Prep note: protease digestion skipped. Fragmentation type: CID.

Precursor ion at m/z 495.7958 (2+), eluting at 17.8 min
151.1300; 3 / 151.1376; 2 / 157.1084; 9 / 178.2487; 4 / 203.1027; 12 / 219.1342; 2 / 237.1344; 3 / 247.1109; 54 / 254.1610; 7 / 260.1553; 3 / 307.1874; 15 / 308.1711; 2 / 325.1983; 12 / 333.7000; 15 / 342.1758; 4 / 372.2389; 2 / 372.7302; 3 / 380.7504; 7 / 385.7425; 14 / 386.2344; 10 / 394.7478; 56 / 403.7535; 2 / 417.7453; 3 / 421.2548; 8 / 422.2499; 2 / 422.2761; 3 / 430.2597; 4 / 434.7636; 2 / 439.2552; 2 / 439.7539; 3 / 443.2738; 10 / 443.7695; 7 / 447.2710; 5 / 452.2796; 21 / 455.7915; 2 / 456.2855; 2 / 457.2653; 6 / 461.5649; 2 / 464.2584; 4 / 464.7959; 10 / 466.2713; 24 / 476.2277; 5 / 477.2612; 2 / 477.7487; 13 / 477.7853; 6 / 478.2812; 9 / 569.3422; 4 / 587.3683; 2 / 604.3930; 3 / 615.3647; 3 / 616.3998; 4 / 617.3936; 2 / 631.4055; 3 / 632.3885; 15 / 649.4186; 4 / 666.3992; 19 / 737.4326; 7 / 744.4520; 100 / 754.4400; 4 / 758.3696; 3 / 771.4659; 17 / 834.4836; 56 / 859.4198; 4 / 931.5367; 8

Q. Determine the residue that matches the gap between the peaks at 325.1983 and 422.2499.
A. Delta = 97.0516; match: proline (P) (residue mass 97.0528).

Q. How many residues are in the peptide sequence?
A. 9 residues long.

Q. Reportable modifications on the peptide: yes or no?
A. No reportable modification.

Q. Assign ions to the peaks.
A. y2 +PS (203.10), y5 +PLR (569.34), y6 +P (666.40), y6(2+) (333.70), y7 +A (737.43), y8 +P (834.48), y8(2+) (417.75), b2 +RP (254.16), b3 +A (325.20), b4 +P (422.25), b5(2+) +P (260.16), b6 +L (632.39), b7(2+) +R (394.75), b8(2+) +P (443.27), y3-17 (342.18), b2-17 (237.13), b3-18 (307.19), b3-17 (308.17), b6-17 (615.36), b7-17 (771.47), b7-18(2+) (385.74), b7-17(2+) (386.23), b8-17(2+) (434.76), a6 (604.39)

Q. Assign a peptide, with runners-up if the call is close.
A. RPAPPLRPS - 99%